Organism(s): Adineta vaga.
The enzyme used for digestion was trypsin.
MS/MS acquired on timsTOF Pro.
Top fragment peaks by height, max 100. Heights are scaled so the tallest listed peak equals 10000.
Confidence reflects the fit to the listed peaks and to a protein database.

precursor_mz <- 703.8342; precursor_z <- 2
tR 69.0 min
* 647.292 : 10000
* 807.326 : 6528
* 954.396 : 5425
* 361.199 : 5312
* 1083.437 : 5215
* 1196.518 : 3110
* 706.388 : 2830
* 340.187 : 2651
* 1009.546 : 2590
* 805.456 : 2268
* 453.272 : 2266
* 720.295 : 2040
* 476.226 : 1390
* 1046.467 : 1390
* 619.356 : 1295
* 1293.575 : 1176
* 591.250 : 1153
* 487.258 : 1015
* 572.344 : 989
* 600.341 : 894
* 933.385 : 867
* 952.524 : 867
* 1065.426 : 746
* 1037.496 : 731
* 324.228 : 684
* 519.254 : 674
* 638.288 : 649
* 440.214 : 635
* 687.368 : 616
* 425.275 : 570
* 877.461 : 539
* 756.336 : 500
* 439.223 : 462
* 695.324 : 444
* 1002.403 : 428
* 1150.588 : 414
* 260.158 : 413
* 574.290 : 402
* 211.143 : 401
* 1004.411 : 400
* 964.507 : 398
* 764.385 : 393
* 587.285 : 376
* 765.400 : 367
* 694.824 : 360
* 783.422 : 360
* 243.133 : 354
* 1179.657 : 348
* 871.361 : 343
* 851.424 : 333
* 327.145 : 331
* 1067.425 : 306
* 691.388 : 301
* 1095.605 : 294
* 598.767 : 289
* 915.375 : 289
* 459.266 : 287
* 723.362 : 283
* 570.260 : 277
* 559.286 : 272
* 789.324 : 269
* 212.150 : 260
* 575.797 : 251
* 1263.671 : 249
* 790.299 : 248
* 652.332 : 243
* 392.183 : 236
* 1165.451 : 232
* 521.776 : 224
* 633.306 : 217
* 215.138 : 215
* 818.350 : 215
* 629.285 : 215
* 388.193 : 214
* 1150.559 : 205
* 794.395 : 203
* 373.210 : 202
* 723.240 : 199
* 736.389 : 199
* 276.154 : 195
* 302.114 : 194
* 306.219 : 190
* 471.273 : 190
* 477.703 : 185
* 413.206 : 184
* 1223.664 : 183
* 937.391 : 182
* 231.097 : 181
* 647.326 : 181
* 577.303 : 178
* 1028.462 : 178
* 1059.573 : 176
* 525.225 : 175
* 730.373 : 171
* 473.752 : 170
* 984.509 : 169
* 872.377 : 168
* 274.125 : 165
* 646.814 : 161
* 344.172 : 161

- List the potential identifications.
  LPLEFSEDDWR, 99%

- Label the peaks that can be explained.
  y2 at 361.199; y3 at 476.226; y4 at 591.250; y5 at 720.295; y6 at 807.326; y7 at 954.396; y7(2+) at 477.703; y8 at 1083.437; y9 at 1196.518; y9(2+) at 598.767; y10 at 1293.575; y10(2+) at 647.292; b2 at 211.143; b3 at 324.228; b4 at 453.272; b5 at 600.341; b6 at 687.368; b9 at 1046.467; y2-NH3 at 344.172; y6-H2O at 789.324; y6-NH3 at 790.299; y8-H2O at 1065.426; y10-H2O(2+) at 638.288; b3-H2O at 306.219; b9-H2O at 1028.462; a4 at 425.275; a5 at 572.344; parent-H2O(2+) at 694.824; parent-NH3(2+) at 695.324; internal-LE-CO at 215.138; internal-LE at 243.133; internal-DW at 302.114; internal-PLE at 340.187; internal-PLEF at 487.258; internal-PLEFS at 574.290

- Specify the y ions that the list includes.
  y2, y3, y4, y5, y6, y7, y8, y9 and y10.

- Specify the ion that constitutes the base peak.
  m/z 647.292: y10(2+), the last 10 residues (PLEFSEDDWR), charge 2+.

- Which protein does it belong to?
  Uncharacterized protein (EDS130_LOCUS19195, A0A816BPM1, Adineta ricciae), residues 56 to 66; it is shared, with other genes numbering 5.

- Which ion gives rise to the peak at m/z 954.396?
  m/z 954.396 is y7: the last 7 residues (FSEDDWR), charge 1+.